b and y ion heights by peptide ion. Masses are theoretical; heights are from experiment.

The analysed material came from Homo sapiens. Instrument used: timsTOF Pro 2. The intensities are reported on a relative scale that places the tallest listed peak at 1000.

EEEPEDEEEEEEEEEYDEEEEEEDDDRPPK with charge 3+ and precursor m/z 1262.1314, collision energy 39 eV
388.135[438] "b3" / 497.319[500] "y4" / 612.346[583] "y5" / 727.373[458] "y6" / 744.310[583] "y12^2" /
947.877[417] "y15^2" / 1012.398[1000] "y16^2" / 1076.919[896] "y17^2" / 1116.385[917] "b9" / 1141.441[583] "y18^2" /
1335.005[208] "y21^2"

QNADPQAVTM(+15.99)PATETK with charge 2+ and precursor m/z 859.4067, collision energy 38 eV
243.109[703] "b2" / 314.146[688] "b3" / 429.173[750] "b4" / 526.226[641] "b5" / 646.341[1000] "y6" /
725.321[859] "b7" / 793.376[484] "y7" / 824.390[172] "b8" / 894.424[469] "y8" / 993.492[672] "y9" /
1064.529[156] "y10" / 1289.641[328] "y12" / 1475.705[734] "y14"

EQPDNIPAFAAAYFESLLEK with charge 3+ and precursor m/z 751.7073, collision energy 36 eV
258.108[613] "b2" / 389.239[452] "y3" / 502.324[629] "y4" / 550.287[597] "y9^2" / 584.231[355] "b5" /
589.356[452] "y5" / 621.324[435] "y11^2" / 697.315[1000] "b6" / 718.398[242] "y6" / 865.405[161] "b8" /
865.467[161] "y7" / 1028.530[403] "y8" / 1099.567[403] "y9" / 1170.604[387] "y10"

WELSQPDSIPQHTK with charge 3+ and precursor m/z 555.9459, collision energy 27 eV
316.129[402] "b2" / 511.767[671] "y9^2" / 516.245[171] "b4" / 610.331[720] "y5" / 675.854[415] "y12^2" /
723.415[281] "y6" / 740.376[622] "y13^2" / 810.447[488] "y7" / 856.384[256] "b7" / 925.474[317] "y8" /
943.416[1000] "b8" / 1022.527[281] "y9"

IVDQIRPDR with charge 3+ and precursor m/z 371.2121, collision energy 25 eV
290.146[471] "y2" / 328.696[403] "y5^2" / 387.199[403] "y3" / 392.725[1000] "y6^2" / 450.238[655] "y7^2" /
456.245[437] "b4" / 469.259[92] "b8^2" / 499.773[697] "y8^2" / 543.300[386] "y4"

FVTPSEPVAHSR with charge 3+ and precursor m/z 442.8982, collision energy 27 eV
247.144[284] "b2" / 262.151[151] "y2" / 333.688[271] "y6^2" / 348.192[161] "b3" / 399.210[527] "y3" /
441.725[284] "y8^2" / 445.245[170] "b4" / 470.247[316] "y4" / 490.251[161] "y9^2" / 532.277[101] "b5" /
533.272[46] "b10^2" / 540.775[229] "y10^2" / 569.315[202] "y5" / 661.319[142] "b6" / 666.368[1000] "y6" /
795.411[280] "y7" / 882.443[289] "y8" / 979.496[220] "y9"

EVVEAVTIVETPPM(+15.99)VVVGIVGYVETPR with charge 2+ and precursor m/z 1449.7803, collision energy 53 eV
272.172[259] "y2" / 328.187[506] "b3" / 373.219[400] "y3" / 502.262[353] "y4" / 528.266[471] "b5" /
601.330[247] "y5" / 627.335[1000] "b6" / 728.383[306] "b7" / 764.394[541] "y6" / 821.415[329] "y7" /
841.467[529] "b8" / 920.484[482] "y8" / 940.535[471] "b9" / 1069.578[129] "b10" / 1170.625[271] "b11"

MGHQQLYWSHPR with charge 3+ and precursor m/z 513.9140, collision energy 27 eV
272.172[700] "y2" / 291.626[857] "b5^2" / 326.128[343] "b3" / 341.675[1000] "y5^2" / 409.231[300] "y3" /
423.206[671] "y6^2" / 454.187[586] "b4" / 496.263[872] "y4" / 522.740[814] "b8^2" / 566.256[586] "b9^2" /
582.245[700] "b5" / 607.807[700] "y9^2" / 676.336[157] "y10^2" / 682.342[614] "y5" / 695.329[829] "b6" /
704.847[400] "y11^2" / 845.405[586] "y6" / 858.393[771] "b7" / 958.489[457] "y7"

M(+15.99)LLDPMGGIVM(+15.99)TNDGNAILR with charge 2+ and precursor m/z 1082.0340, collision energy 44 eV
261.127[661] "b2" / 288.203[696] "y2" / 374.211[1000] "b3" / 401.287[929] "y3" / 489.238[428] "b4" /
586.291[411] "b5" / 643.389[625] "y6" / 717.331[179] "b6"

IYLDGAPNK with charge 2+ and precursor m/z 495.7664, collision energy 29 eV
277.155[302] "b2" / 358.208[527] "y3" / 429.246[481] "y4" / 486.267[310] "y5" / 562.287[395] "b5" /
601.294[1000] "y6" / 714.378[698] "y7" / 730.377[78] "b7" / 877.441[93] "y8"

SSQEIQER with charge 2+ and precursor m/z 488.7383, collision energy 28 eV
303.130[71] "b3" / 304.162[177] "y2" / 432.173[207] "b4" / 432.220[429] "y3" / 545.257[94] "b5" /
545.304[750] "y4" / 674.347[1000] "y5" / 802.405[238] "y6" / 889.437[24] "y7"